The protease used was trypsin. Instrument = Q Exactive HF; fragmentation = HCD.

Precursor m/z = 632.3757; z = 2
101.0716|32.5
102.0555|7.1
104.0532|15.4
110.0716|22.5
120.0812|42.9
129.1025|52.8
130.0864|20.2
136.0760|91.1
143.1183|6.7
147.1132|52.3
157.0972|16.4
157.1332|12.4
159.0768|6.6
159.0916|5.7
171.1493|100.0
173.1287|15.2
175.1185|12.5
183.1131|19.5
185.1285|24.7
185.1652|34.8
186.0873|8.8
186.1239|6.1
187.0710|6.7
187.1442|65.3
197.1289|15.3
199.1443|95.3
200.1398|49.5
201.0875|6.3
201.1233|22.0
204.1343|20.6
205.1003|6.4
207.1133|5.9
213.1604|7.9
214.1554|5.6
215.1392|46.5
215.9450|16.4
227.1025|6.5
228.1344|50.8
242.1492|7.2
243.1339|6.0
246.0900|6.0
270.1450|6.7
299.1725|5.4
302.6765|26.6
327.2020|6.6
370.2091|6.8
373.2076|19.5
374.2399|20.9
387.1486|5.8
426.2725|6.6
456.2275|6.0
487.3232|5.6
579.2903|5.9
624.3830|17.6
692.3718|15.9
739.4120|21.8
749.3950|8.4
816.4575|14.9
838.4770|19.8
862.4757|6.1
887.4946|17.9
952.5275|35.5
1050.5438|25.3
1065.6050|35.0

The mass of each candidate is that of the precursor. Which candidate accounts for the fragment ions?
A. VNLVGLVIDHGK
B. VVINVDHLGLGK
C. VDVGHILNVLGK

B
Ion types: b and y; matched: 6 for A, 12 for B and 2 for C.

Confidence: 99%
Peak labels: immonium H = 110.0716, y1-H2O = 129.1025, y1-NH3 = 130.0864, y1 = 147.1132, a2 = 171.1493, y2-H2O = 186.1239, b2 = 199.1443, y2 = 204.1343, int. GLG = 228.1344, int. VIN = 327.2020, y7^2+ = 370.2091, y4 = 374.2399, b4 = 426.2725, y5 = 487.3232, y6 = 624.3830, y7 = 739.4120, y8 = 838.4770, y9 = 952.5275, y10 = 1065.6050